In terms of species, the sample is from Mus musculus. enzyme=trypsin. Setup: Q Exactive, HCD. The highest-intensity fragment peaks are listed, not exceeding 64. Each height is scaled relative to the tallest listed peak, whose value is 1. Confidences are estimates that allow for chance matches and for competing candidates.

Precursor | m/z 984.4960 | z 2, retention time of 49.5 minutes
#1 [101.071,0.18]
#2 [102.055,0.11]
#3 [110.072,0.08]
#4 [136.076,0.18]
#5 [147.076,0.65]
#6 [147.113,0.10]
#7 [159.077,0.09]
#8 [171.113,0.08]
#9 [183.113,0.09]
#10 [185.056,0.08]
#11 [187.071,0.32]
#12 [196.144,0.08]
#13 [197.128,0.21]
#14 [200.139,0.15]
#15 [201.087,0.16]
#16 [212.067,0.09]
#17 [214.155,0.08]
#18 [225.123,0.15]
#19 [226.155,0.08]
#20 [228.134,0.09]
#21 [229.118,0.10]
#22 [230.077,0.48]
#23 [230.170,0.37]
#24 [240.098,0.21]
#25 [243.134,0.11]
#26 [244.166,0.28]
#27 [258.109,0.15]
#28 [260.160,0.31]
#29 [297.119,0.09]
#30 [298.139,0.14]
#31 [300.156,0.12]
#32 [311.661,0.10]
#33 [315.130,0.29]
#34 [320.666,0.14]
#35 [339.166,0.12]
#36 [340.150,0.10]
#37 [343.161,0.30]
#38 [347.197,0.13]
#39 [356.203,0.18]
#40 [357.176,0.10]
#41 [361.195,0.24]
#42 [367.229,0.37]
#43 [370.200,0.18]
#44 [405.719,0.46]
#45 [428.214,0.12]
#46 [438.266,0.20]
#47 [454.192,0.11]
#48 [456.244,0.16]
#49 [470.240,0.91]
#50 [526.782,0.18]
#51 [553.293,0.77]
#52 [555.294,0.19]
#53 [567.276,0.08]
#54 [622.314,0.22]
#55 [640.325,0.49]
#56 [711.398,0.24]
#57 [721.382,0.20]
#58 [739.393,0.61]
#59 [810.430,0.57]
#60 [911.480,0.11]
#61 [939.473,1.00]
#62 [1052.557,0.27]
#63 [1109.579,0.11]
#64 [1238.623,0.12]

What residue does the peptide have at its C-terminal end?
Glutamine (Q)

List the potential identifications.
(+229.16)-HADSVAELGEQIDNLQ, probability 99%

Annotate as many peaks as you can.
m/z 101.07: imm Q
m/z 102.06: imm E
m/z 110.07: imm H
m/z 147.08: y1
m/z 159.08: int AD-28
m/z 171.11: int VA
m/z 187.07: int AD
m/z 200.14: int NL-28
m/z 201.09: int AE
m/z 228.13: int NL
m/z 229.12: int ID
m/z 230.08: int DN
m/z 230.17: whole tag
m/z 240.10: int EQ-18
m/z 243.13: y2-17
m/z 258.11: int EQ
m/z 260.16: y2
m/z 297.12: int GEQ-18
m/z 300.16: int VAE
m/z 315.13: int GEQ
m/z 343.16: int IDN
m/z 357.18: y3-17
m/z 367.23: b1
m/z 428.21: int LGEQ
m/z 438.27: b2
m/z 456.24: int IDNL
m/z 526.78: b8^2
m/z 553.29: b3
m/z 555.29: b9^2
m/z 622.31: b4-18
m/z 640.33: b4
m/z 711.40: a5
m/z 721.38: b5-18
m/z 739.39: b5
m/z 810.43: b6
m/z 911.48: a7
m/z 939.47: b7
m/z 1052.56: b8
m/z 1109.58: b9
m/z 1238.62: b10

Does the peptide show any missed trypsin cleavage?
Zero.

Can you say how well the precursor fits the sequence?
The deviation from the calculated m/z of 984.4972 is -1.2 ppm.

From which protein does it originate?
Myosin-2 (Myh2, G3UW82), residues 1203 to 1218 (not unique: other genes encoding it, 5).